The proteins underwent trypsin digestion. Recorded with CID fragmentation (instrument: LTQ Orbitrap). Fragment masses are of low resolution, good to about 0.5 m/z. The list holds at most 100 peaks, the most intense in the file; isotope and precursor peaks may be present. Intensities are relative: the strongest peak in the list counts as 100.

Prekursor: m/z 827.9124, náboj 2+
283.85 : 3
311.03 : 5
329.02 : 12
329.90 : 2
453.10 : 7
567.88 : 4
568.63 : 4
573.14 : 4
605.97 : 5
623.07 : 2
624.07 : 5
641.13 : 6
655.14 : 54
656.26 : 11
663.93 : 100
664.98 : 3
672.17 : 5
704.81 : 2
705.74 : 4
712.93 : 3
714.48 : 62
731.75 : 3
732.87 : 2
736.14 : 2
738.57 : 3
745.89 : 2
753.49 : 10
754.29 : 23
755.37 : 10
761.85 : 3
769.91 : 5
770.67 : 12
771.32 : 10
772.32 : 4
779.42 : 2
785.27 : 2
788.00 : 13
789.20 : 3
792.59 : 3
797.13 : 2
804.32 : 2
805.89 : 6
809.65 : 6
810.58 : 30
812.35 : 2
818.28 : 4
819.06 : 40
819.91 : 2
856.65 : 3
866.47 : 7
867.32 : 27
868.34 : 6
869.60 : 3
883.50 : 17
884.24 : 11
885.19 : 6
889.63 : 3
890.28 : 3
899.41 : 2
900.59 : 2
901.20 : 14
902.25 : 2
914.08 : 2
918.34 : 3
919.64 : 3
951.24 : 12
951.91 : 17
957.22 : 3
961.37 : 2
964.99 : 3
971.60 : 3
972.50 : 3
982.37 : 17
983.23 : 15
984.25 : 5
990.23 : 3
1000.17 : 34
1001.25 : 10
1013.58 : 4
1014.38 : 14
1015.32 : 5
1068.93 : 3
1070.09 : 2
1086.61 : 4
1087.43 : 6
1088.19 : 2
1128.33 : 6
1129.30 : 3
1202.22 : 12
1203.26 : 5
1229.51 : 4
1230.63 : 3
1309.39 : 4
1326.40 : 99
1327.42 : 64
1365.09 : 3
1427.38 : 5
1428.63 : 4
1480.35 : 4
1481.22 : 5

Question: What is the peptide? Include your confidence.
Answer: GGLTPTNFIVSDYDR (confidence 0.99)

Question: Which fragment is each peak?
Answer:
311.03,b4-H2O
329.02,b4
453.10,y3
623.07,b7-H2O
624.07,b7-NH3
641.13,b7
655.14,y5
656.26,y5 13C
663.93,y11++
714.48,y12++
736.14,y6-H2O
754.29,y6
755.37,y6 13C
770.67,y13++
788.00,b8
789.20,b8 13C
819.06,precursor-H2O++
867.32,y7
868.34,y7 13C
884.24,b9-NH3
885.19,b9-NH3 13C
901.20,b9
902.25,b9 13C
982.37,b10-H2O
1000.17,b10
1001.25,b10 13C
1014.38,y8
1015.32,y8 13C
1087.43,b11
1128.33,y9
1129.30,y9 13C
1202.22,b12
1203.26,b12 13C
1229.51,y10
1230.63,y10 13C
1309.39,y11-NH3
1326.40,y11
1327.42,y11 13C
1427.38,y12